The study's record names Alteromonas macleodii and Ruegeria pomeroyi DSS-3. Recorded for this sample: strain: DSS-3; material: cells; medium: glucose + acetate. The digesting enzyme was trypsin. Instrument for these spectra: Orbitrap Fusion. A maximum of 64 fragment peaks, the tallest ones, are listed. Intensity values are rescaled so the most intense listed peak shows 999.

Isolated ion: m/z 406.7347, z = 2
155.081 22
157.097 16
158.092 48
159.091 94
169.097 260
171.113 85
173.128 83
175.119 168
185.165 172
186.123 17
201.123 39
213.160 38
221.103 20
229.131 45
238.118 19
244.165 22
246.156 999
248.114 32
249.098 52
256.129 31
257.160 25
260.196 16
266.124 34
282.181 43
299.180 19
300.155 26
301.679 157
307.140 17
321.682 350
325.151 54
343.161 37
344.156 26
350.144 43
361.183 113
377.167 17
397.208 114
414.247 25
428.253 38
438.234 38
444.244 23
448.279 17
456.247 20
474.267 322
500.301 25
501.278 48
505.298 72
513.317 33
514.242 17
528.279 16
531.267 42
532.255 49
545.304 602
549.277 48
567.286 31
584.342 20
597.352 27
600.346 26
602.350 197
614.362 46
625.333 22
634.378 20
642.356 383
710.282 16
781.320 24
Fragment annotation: 246.156 -> y2, 545.304 -> y5, 642.356 -> y6, 321.682 -> y6^2, 474.267 -> y4, 169.097 -> int. PA, 175.119 -> y1, 397.208 -> int. PALD, 361.183 -> y3, 171.113 -> b2, 158.092 -> y1-NH3, 229.131 -> y2-NH3, 282.181 -> int. PAL, 344.156 -> y3-NH3, 300.155 -> int. ALD, 625.333 -> y6-NH3, 528.279 -> y5-NH3
Proposed peptides:
* AVPALDAR [almost certain]
Mods: none
Elemental formula: C35H61N11O11
From protein: Orc1-like AAA ATPase domain-containing protein (SPOA0203, Q5LL26)
Location: 146-153
Organism: Ruegeria pomeroyi